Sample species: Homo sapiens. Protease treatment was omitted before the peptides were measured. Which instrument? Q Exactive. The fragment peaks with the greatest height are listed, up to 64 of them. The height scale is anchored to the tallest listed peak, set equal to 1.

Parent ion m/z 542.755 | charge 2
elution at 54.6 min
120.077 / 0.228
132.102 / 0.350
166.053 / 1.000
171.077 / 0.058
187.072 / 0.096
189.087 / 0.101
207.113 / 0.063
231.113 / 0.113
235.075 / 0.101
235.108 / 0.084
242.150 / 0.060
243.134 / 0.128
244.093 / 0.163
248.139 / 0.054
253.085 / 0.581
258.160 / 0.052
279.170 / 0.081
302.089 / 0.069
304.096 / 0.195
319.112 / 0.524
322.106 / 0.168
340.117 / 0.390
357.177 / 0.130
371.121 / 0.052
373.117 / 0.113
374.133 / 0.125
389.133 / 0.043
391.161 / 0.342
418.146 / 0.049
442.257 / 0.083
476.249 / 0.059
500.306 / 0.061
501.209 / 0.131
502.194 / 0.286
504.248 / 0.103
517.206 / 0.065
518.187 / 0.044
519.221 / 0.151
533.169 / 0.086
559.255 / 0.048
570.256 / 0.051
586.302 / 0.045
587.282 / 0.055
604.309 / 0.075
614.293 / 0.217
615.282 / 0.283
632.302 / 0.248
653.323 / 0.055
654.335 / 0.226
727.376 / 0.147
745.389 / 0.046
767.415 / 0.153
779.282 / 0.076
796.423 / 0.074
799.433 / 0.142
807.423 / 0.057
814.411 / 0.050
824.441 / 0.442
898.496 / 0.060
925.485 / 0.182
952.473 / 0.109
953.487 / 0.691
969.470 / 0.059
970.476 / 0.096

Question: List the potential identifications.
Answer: QFDQLISSM[Oxidation]
Reliability: 99%

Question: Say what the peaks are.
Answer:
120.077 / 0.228 unassigned
132.102 / 0.350 unassigned
166.053 / 1.000 y1
171.077 / 0.058 unassigned
187.072 / 0.096 unassigned
189.087 / 0.101 y2-CH4SO
207.113 / 0.063 unassigned
231.113 / 0.113 unassigned
235.075 / 0.101 y2-H2O
235.108 / 0.084 unassigned
242.150 / 0.060 int. QL
243.134 / 0.128 unassigned
244.093 / 0.163 int. DQ
248.139 / 0.054 a2
253.085 / 0.581 y2
258.160 / 0.052 unassigned
279.170 / 0.081 unassigned
302.089 / 0.069 unassigned
304.096 / 0.195 unassigned
319.112 / 0.524 unassigned
322.106 / 0.168 y3-H2O
340.117 / 0.390 y3
357.177 / 0.130 int. DQL
371.121 / 0.052 unassigned
373.117 / 0.113 unassigned
374.133 / 0.125 b3-NH3
389.133 / 0.043 unassigned
391.161 / 0.342 b3
418.146 / 0.049 unassigned
442.257 / 0.083 unassigned
476.249 / 0.059 unassigned
500.306 / 0.061 unassigned
501.209 / 0.131 b4-H2O
502.194 / 0.286 b4-NH3
504.248 / 0.103 int. FDQL
517.206 / 0.065 unassigned
518.187 / 0.044 unassigned
519.221 / 0.151 b4
533.169 / 0.086 unassigned
559.255 / 0.048 unassigned
570.256 / 0.051 unassigned
586.302 / 0.045 unassigned
587.282 / 0.055 unassigned
604.309 / 0.075 a5
614.293 / 0.217 b5-H2O
615.282 / 0.283 b5-NH3
632.302 / 0.248 b5
653.323 / 0.055 unassigned
654.335 / 0.226 unassigned
727.376 / 0.147 b6-H2O
745.389 / 0.046 b6
767.415 / 0.153 unassigned
779.282 / 0.076 unassigned
796.423 / 0.074 unassigned
799.433 / 0.142 unassigned
807.423 / 0.057 unassigned
814.411 / 0.050 b7-H2O
824.441 / 0.442 unassigned
898.496 / 0.060 unassigned
925.485 / 0.182 unassigned
952.473 / 0.109 unassigned
953.487 / 0.691 unassigned
969.470 / 0.059 unassigned
970.476 / 0.096 unassigned